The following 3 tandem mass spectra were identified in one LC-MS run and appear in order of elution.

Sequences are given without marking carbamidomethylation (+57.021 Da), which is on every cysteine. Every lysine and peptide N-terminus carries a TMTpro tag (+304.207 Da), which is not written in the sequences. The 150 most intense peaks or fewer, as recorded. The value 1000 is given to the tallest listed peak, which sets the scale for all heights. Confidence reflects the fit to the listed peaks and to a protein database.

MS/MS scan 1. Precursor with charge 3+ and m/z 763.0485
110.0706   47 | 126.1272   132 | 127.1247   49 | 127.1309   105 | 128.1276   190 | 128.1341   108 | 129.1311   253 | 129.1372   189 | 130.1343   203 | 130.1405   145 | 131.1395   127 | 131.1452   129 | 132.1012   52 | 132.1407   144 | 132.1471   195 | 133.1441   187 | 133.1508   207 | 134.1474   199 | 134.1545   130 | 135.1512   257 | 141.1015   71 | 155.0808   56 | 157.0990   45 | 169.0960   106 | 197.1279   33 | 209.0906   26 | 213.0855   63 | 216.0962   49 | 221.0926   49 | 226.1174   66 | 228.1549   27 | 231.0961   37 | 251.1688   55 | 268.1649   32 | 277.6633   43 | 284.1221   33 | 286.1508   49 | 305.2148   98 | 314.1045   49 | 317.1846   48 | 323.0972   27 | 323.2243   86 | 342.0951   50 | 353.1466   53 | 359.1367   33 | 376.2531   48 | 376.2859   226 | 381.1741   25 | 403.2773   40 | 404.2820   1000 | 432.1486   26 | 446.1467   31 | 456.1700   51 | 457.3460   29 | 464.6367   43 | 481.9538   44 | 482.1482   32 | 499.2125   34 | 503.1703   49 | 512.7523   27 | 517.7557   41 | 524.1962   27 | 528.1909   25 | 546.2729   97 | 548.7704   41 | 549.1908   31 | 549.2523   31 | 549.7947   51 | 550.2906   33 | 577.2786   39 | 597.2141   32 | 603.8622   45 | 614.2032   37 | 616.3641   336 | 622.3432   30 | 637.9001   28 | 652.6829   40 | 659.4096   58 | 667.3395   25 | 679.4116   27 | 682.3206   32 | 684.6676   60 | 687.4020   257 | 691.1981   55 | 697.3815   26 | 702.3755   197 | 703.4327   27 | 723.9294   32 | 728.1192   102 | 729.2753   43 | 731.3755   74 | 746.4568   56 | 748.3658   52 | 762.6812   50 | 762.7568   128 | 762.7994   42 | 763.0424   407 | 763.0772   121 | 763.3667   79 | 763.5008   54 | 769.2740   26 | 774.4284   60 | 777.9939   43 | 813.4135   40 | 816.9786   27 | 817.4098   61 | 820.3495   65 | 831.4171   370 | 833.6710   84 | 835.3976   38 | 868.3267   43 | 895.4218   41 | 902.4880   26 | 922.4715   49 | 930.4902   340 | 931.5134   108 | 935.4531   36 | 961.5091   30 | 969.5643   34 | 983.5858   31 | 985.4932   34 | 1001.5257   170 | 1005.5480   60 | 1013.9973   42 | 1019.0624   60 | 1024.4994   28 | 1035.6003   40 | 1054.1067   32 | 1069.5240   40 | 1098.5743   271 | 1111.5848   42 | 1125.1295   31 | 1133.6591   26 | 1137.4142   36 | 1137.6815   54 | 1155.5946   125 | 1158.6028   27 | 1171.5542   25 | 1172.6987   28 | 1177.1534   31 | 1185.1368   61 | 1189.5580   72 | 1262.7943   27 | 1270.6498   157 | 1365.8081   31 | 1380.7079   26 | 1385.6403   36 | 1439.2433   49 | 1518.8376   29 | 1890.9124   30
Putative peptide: VPDASQDDGPAVERPSTEL (prob. 99%)
Modifications: only the fixed ones; Calculated mass: 2286.1300 Da; Cleavages seen: 13 of 18; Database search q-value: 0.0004; Observed mass: 2286.124 Da
Annotated peaks: 404.2820 b1, 763.0424 precursor(3+), 831.4171 y7, 930.4902 y8, 616.3641 b3, 1098.5743 y10, 687.4020 b4, 135.1512 reporter, 129.1311 reporter, 376.2859 a1, 133.1508 reporter, 130.1343 reporter, 134.1474 reporter, 702.3755 y6, 132.1471 reporter, 128.1276 reporter, 129.1372 reporter, 133.1441 reporter, 1001.5257 y9, 130.1405 reporter, 132.1407 reporter, 126.1272 reporter, 134.1545 reporter, 131.1452 reporter, 131.1395 reporter, 1155.5946 y11, 128.1341 reporter, 169.0960 int(PA), 127.1309 reporter, 305.2148 tag ion, 546.2729 y5, 1189.5580 b9, 141.1015 int(PA-CO), 226.1174 int(GPA), 213.0855 int(PD), 774.4284 b5, 155.0808 int(GP), 748.3658 y14-H2O(2+), 549.7947 y10(2+), 286.1508 int(ER), 216.0962 int(SQ), 127.1247 reporter, 1013.9973 b17(2+), 813.4135 y7-H2O, 1069.5240 b18-H2O(2+), 231.0961 int(TE), 1385.6403 y13, 499.2125 int(PDASQ), 284.1221 int(PDA), 268.1649 int(PAV), 446.1467 int(SQDD), 902.4880 b6, 1171.5542 b9-H2O

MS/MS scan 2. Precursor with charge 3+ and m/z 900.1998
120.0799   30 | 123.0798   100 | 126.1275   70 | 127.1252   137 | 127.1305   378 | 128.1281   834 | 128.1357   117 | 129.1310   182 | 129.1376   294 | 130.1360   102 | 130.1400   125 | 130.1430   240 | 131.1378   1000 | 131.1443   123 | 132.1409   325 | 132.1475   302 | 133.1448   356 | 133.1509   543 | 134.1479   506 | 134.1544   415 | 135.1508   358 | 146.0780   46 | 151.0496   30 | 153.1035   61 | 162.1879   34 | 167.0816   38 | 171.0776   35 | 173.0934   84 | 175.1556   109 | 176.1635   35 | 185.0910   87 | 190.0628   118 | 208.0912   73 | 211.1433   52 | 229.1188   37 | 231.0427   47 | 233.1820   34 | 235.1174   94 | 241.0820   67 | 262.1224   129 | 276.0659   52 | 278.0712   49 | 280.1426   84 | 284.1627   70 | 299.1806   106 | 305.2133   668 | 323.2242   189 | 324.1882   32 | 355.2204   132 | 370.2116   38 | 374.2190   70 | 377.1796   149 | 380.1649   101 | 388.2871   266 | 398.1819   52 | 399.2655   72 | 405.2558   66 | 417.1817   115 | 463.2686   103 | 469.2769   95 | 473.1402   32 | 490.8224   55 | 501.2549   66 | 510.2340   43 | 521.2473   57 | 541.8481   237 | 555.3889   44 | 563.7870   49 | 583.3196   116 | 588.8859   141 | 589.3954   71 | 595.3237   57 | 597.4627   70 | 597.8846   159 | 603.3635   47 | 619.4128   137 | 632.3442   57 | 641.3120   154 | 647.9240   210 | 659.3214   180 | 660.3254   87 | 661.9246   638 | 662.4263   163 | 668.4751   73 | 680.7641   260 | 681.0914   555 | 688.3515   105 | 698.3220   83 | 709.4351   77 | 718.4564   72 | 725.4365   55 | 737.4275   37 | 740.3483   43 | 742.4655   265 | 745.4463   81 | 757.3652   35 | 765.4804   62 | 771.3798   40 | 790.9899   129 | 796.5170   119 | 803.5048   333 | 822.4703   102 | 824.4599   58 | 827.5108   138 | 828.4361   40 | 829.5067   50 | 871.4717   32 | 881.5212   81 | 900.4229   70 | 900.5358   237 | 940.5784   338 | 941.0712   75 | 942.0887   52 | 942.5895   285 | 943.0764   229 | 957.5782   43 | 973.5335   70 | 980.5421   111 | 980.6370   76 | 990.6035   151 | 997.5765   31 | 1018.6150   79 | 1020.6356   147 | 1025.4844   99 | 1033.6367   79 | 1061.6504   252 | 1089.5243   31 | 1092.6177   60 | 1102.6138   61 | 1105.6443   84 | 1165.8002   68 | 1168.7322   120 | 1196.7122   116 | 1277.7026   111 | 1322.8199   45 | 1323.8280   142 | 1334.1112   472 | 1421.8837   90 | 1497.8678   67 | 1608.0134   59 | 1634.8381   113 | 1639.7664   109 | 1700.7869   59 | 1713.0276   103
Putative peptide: KSGVTIQVWKPSVVEE (prob. 90%)
Modifications: only the fixed ones; Calculated mass: 2697.5887 Da; Cleavages seen: 5 of 15; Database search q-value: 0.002; Observed mass: 2697.578 Da
Annotated peaks: 131.1378 reporter, 128.1281 reporter, 305.2133 tag ion, 661.9246 b7(2+), 133.1509 reporter, 134.1479 reporter, 134.1544 reporter, 127.1305 reporter, 135.1508 reporter, 133.1448 reporter, 132.1409 reporter, 132.1475 reporter, 129.1376 reporter, 130.1430 reporter, 129.1310 reporter, 659.3214 y6, 662.4263 b7(2+)+i, 597.8846 b6(2+), 641.3120 y6-H2O, 1020.6356 b10(2+), 588.8859 b6-H2O(2+), 127.1252 reporter, 130.1400 reporter, 131.1443 reporter, 128.1357 reporter, 1277.7026 y8, 130.1360 reporter, 1421.8837 b8, 660.3254 y6+i, 980.6370 b4, 126.1275 reporter, 490.8224 b4(2+), 1322.8199 b7

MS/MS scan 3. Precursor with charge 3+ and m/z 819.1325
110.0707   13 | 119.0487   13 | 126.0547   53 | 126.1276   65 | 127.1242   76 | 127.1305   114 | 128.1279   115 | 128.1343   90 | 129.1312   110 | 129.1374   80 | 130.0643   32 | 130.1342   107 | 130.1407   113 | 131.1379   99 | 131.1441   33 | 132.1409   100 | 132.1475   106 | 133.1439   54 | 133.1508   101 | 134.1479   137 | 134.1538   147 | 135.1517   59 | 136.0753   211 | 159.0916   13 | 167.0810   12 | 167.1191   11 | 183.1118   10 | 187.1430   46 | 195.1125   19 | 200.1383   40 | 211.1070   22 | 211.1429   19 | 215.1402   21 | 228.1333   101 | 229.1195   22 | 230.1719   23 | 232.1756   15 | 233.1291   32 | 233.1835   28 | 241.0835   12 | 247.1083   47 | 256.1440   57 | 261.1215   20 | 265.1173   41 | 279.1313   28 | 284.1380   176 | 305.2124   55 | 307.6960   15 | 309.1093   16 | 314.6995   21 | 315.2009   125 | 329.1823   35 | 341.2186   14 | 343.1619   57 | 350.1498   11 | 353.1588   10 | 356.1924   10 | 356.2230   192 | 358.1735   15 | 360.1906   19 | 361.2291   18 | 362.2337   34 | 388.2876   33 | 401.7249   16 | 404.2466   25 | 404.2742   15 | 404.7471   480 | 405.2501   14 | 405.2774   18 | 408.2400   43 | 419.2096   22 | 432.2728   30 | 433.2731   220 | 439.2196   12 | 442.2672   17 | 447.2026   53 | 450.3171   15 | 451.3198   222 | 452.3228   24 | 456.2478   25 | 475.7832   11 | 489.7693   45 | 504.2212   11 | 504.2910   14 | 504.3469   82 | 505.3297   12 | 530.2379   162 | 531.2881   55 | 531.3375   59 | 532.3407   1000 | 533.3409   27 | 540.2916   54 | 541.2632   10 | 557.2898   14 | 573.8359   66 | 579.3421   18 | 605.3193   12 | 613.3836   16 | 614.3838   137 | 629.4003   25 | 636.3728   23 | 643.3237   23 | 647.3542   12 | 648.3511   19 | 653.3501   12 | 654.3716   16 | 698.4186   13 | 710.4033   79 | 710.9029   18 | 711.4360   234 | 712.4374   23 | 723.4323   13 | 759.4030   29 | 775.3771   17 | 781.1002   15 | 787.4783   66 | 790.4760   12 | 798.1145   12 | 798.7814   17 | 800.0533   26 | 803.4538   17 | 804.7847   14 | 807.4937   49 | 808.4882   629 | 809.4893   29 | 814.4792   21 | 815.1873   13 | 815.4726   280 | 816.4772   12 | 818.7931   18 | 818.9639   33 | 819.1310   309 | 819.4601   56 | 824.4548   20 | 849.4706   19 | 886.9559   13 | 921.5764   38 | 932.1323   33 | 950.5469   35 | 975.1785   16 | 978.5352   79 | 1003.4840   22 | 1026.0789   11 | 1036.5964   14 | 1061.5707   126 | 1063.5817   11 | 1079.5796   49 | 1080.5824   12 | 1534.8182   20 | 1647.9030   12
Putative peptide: GAVPWYTINLDLPPYK (prob. 99%)
Modifications: only the fixed ones; Calculated mass: 2454.3808 Da; Cleavages seen: 13 of 15; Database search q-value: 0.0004; Observed mass: 2454.376 Da
Annotated peaks: 532.3407 b3, 808.4882 y4, 404.7471 y4(2+), 819.1310 precursor(3+), 815.4726 b5, 711.4360 y3, 451.3198 y1, 433.2731 b2, 136.0753 imm(Y), 356.2230 y3(2+), 284.1380 int(PW), 134.1538 reporter, 614.3838 y2, 134.1479 reporter, 1061.5707 b7-H2O, 128.1279 reporter, 127.1305 reporter, 130.1407 reporter, 129.1312 reporter, 130.1342 reporter, 132.1475 reporter, 133.1508 reporter, 228.1333 int(IN), 132.1409 reporter, 131.1379 reporter, 128.1343 reporter, 504.3469 a3, 129.1374 reporter, 978.5352 b6, 127.1242 reporter, 787.4783 a5, 126.1276 reporter, 135.1517 reporter, 256.1440 int(PW-CO), 343.1619 int(NLD), 819.4601 precursor(3+)+i, 305.2124 tag ion, 133.1439 reporter, 447.2026 int(PWY), 1079.5796 b7, 247.1083 int(YT-H2O), 187.1430 int(TI-CO), 265.1173 int(YT), 200.1383 int(IN-CO), 921.5764 y5, 329.1823 int(TIN), 950.5469 a6, 362.2337 b1, 131.1441 reporter, 233.1291 int(PY-CO), 809.4893 y4+i, 533.3409 b3+i, 629.4003 b4, 456.2478 int(INLD), 452.3228 y1+i, 712.4374 y3+i, 229.1195 int(LD), 215.1402 int(TI), 1534.8182 b11, 261.1215 int(PY), 211.1429 int(LP), 195.1125 int(PP), 405.2774 a2, 442.2672 int(TINL), 775.3771 int(PWYTIN), 358.1735 int(PPY), 307.6960 y2(2+), 1036.5964 y6, 341.2186 int(INL), 405.2501 y4(2+)+i, 159.0916 imm(W), 1080.5824 b7+i, 1647.9030 b12, 790.4760 y4-H2O, 816.4772 b5+i, 167.1191 int(PP-CO), 350.1498 int(WY)

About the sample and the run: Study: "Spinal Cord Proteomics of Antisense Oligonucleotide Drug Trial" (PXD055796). Organism: Homo sapiens. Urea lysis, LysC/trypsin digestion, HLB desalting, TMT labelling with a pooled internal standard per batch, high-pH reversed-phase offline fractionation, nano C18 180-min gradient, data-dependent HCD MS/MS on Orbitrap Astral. Sample conditions: run type: fraction series; material: spinal cord tissue; extract: high-pH reversed-phase peptide fraction; fraction: 28. Cleavage enzyme: trypsin. How were the spectra acquired? On Orbitrap Astral, using HCD.